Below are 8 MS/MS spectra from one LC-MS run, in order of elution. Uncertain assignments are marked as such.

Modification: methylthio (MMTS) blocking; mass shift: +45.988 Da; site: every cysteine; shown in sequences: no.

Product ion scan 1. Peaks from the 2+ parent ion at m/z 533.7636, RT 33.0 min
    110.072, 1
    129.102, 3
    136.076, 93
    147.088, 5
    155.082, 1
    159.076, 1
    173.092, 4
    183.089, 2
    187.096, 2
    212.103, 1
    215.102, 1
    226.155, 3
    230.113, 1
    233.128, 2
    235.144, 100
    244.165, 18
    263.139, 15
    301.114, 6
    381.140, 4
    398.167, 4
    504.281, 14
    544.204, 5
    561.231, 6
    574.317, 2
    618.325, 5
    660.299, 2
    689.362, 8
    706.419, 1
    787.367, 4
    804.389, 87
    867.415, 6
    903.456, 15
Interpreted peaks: a2+ (235.144), imm. Y (136.076), y7+ (804.389), y2+ (244.165), y8+ (903.456), b2+ (263.139), y4+ (504.281), y6+ (689.362), int N(deam)AN (301.114), y5+ (618.325), int N(deam)ANP (398.167), y7-NH3+ (787.367), y1-H2O+ (129.102), y2-H2O+ (226.155), b6+ (660.299), int VN(deam) (215.102), int NP (212.103)
Call: YVN(deam)ANPYPK (secure, 99%)
PTMs: deamidation on N3; Bonds covered: 7 of 8; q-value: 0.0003; Observed mass: 1065.513 Da; Order not fixed by the main ion series: P8-K9

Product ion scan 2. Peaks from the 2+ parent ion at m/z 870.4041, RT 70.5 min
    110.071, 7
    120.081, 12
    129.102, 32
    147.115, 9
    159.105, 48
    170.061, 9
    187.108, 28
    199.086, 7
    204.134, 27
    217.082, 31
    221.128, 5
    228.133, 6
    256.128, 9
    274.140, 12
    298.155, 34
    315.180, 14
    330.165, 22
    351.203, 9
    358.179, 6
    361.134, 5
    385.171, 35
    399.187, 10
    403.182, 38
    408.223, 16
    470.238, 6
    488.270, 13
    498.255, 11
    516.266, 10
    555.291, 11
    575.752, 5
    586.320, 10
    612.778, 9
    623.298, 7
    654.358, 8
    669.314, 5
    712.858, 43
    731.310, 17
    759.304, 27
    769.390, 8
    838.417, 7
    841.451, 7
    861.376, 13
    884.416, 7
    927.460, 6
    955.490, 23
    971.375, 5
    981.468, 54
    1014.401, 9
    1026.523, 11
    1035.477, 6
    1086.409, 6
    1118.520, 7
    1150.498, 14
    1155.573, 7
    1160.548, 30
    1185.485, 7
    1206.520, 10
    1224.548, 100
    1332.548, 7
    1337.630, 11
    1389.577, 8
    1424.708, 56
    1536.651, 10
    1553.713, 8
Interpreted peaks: y9+ (981.468), y1-H2O+ (129.102), y2-NH3+ (187.108), y2+ (204.134), b7+ (759.304), a7+ (731.310), y4+ (408.223), parent-H2O++ (861.376), imm. F (120.081), y5+ (555.291), b14+ (1536.651), y3+ (351.203), y1+ (147.115), b13+ (1389.577), y7+ (769.390), y6+ (654.358), b12+ (1332.548), y8+ (884.416), y10+ (1118.520), b11+ (1185.485), imm. H (110.071), b10+ (1086.409), b9+ (971.375), b4+ (361.134)
Call: TGSDFNHPN(deam)DVFGFGK (probable, 90%)
PTMs: deamidation on N9; Bonds covered: 11 of 15; Protein: Uncharacterized protein (POCTA_138.1.T0120036, A0A8S1SJL5); Observed mass: 1738.794 Da; Order not fixed by the main ion series: T1-D4, F5-N6

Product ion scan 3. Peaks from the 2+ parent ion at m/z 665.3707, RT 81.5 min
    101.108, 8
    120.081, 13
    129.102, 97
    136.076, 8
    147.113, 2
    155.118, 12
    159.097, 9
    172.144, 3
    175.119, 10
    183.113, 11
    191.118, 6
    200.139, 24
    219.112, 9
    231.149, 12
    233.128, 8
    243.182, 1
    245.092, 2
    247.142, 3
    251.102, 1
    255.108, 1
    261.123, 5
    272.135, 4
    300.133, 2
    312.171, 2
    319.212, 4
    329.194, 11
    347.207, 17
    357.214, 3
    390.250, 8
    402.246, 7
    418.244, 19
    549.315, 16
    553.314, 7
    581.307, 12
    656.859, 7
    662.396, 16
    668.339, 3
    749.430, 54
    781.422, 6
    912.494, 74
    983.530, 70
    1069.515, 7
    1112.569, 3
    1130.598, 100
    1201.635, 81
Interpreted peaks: nothing assigned
Call: no confident match
Observed mass: 1328.727 Da

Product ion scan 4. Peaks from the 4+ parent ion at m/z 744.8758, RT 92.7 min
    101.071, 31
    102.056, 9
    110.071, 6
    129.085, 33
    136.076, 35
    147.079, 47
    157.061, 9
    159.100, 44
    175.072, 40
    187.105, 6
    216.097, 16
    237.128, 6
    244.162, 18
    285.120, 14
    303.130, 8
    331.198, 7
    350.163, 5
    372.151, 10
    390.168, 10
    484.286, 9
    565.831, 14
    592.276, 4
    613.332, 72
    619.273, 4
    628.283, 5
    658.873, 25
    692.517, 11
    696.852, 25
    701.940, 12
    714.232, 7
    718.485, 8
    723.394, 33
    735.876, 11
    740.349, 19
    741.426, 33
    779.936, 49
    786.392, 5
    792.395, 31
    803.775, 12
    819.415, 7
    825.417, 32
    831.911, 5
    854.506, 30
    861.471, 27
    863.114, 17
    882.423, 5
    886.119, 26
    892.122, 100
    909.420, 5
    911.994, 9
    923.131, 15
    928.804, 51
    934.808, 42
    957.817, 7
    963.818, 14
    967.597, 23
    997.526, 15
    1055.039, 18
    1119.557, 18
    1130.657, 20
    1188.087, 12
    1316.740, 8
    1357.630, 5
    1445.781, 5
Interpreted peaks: y23+++ (892.122), y6+ (613.332), a2+ (147.079), y24+++ (934.808), b2+ (175.072), imm. Y (136.076), y7+ (741.426), y21+++ (825.417), y20+++ (792.395), imm. Q (101.071), y19++ (1119.557), y2+ (244.162), y22+++ (863.114), int SQ (216.097), b3-H2O+ (285.120), y25+++ (963.818), y20++ (1188.087), b4-H2O+ (372.151), b2-H2O+ (157.061), imm. E (102.056), b3+ (303.130), y3+ (331.198), imm. H (110.071), int YLEW (592.276)
Call: SSQSIVHS(fo)DGITYLEWYLQKPGQSPK (outside chance, 25%) or SSQSIVHSDGIT(fo)YLEWYLQKPGQSPK (outside chance, 5%) or another sequence or form (favoured, 70%)
The doubt is over which residue is modified.
Observed mass: 2975.474 Da

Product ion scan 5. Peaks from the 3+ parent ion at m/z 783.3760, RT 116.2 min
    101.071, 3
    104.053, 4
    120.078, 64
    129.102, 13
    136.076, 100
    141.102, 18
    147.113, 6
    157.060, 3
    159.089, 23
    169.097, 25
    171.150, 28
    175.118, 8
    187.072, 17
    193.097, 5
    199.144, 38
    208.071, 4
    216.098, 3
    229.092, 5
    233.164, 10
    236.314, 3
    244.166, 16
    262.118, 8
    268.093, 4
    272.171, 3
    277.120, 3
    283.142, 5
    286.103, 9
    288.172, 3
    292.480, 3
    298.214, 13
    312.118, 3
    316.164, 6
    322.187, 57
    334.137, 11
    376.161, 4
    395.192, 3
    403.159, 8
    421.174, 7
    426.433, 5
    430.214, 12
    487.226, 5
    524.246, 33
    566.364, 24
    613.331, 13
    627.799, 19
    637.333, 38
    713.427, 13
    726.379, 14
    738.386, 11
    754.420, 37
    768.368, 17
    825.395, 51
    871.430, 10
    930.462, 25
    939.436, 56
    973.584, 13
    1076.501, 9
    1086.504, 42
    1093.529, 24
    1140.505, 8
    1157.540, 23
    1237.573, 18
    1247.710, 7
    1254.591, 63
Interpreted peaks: imm. Y (136.076), imm. F (120.078), y11+ (1254.591), y2+ (322.187), y8+ (939.436), y7+ (825.395), y9+ (1086.504), y5+ (637.333), b2+ (199.144), y4+ (524.246), a2+ (171.150), b9+ (930.462), int PA (169.097), b10+ (1093.529), y10+ (1157.540), y11++ (627.799), y11-NH3+ (1237.573), int PA-CO (141.102), y6+ (768.368), b7+ (726.379), b3+ (298.214), int EFG (334.137), b10-NH3+ (1076.501), y1+ (175.118), y10-NH3+ (1140.505), int FN (262.118), int PAF (316.164), int PAFNG (487.226), int NN (229.092), imm. M (104.053), int EF (277.120)
Call: VVVANNEFGYPAFNGMISDFR selected as M+1 (secure, 99%)
PTMs: none; Bonds covered: 14 of 20; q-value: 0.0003; Observed mass: 2347.106 Da (M+1 peak); Order not fixed by the main ion series: A4-E7, F8-G9, S18-D19

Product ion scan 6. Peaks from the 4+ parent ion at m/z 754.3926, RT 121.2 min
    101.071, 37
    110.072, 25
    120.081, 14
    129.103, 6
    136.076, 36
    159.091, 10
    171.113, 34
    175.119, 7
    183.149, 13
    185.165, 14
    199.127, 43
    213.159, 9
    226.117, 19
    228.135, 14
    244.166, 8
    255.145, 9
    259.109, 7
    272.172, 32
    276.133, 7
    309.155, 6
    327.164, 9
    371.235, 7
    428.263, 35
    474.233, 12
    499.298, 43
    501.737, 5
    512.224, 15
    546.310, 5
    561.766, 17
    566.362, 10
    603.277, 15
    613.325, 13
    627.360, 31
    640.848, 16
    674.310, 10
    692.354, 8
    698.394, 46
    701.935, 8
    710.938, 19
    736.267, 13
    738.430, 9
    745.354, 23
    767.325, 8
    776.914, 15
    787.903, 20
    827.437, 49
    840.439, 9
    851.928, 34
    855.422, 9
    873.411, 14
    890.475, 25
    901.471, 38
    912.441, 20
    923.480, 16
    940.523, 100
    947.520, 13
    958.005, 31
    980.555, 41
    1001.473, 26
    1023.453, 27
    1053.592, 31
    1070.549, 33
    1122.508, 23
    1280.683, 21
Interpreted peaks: nothing assigned
Call: unknown
Observed mass: 3013.541 Da

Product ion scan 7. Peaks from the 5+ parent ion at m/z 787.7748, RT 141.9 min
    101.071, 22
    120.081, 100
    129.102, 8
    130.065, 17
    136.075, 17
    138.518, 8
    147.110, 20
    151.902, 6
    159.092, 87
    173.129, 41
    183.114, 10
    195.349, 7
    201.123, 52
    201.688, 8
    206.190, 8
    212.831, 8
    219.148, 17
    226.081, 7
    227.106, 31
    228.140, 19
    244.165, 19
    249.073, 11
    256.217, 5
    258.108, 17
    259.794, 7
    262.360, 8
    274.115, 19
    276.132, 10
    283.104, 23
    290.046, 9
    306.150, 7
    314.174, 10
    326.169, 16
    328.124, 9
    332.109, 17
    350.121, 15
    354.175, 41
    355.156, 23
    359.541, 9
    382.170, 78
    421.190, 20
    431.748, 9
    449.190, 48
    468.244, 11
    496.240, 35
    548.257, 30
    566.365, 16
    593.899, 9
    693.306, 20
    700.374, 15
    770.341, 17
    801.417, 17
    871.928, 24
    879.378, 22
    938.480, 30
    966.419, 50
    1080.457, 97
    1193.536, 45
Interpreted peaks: imm. F (120.081), imm. W (159.092), b2+ (201.123), b4+ (449.190), a2+ (173.129), y8+ (938.480), b5+ (548.257), imm. Q (101.071), int FSW (421.190), b3-H2O+ (332.109), y7+ (801.417), int PEV (326.169), b3+ (350.121), y6+ (700.374), b2-H2O+ (183.114), int VVD (314.174)
Call: VTCVVVDISKDDPEVQFSWFVDDVEVHTAQTQPR (uncertain, 50%) or VTCVVVDVSEEEPDVQFSWFVNNVEVHTAQTQPR selected as M+1 (outside chance, 5%) or another sequence or form (uncertain, 45%)
More than one sequence is compatible with the scan.
Observed mass: 3933.838 Da

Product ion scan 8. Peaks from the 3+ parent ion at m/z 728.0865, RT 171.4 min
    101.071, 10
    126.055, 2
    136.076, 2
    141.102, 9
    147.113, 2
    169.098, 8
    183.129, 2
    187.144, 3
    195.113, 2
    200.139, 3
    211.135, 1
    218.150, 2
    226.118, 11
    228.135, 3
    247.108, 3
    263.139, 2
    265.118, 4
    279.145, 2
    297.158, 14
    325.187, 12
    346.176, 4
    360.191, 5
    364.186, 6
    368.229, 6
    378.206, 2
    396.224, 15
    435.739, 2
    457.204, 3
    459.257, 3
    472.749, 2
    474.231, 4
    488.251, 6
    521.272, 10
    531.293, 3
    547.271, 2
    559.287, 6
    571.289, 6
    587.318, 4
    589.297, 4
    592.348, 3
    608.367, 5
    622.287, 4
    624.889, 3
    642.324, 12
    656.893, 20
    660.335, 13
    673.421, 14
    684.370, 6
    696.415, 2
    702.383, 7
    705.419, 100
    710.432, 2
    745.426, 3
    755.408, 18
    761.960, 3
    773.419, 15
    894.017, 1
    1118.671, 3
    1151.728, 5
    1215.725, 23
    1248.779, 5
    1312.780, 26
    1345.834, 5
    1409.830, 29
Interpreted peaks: nothing assigned
Call: no reliable match
Observed mass: 2181.238 Da

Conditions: The protein sample was treated with trypsin for digestion. Spectrometer: LTQ Orbitrap Elite.